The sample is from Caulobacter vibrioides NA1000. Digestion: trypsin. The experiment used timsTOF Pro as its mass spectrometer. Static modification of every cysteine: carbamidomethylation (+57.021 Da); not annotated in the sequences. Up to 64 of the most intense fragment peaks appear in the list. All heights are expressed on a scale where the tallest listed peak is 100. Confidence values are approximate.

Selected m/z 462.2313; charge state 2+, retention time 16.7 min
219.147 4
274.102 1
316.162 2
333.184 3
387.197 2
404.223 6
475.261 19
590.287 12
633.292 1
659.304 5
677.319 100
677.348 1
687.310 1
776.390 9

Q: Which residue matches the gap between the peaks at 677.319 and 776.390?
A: gap=99.071; residue=valine (V); residue mass=99.068

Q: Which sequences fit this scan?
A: FVSDAATGR
Assignment confidence: confident, 99%

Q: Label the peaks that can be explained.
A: 219.147: a2 | 274.102: int(SDA) | 316.162: b3-18 | 333.184: y3 | 387.197: y4-17 | 404.223: y4 | 475.261: y5 | 590.287: y6 | 659.304: y7-18 | 677.319: y7 | 776.390: y8

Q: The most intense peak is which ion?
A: m/z 677.319 is assigned as y7, that is, the last 7 residues (SDAATGR), charge 1+.

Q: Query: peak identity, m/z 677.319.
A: m/z: 677.319 | Ion: y7 | Description: the last 7 residues (SDAATGR), charge 1+

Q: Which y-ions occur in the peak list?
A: y3, y4, y5, y6, y7 and y8.

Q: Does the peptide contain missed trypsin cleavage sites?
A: Missed cleavages: none.